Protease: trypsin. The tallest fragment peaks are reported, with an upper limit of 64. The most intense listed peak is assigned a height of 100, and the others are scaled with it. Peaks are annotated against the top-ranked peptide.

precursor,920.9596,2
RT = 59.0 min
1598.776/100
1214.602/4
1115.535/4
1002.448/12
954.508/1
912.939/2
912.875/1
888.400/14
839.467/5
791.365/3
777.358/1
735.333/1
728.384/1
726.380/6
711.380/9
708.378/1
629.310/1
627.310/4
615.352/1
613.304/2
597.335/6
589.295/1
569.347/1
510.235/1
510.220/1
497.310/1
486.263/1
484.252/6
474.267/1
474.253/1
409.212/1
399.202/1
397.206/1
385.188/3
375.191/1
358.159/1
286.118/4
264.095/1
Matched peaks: 474.267 is y4 | 589.295 is y5 | 791.365 is y7 | 888.400 is y8 | 1002.448 is y9 | 1115.535 is y10 | 1214.602 is y11 | 1598.776 is y15 | 397.206 is b4 | 627.310 is b6 | 726.380 is b7 | 839.467 is b8 | 510.235 is b5-H2O | 708.378 is b7-H2O | 385.188 is internal PGMV | 399.202 is internal IPGM
Possible sequences:
1. EIPGMVVINPSDDVEAR (firm)
PTMs: none
Chemical formula: C78H129N21O28S
Theoretical neutral mass: 1839.9037 Da
Mass error: +0.5 ppm
Explained intensity: 77%
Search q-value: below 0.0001
Residues whose order the peaks leave open: E1-I2, P3-G4, M5-V6, S11-D12, V14-R17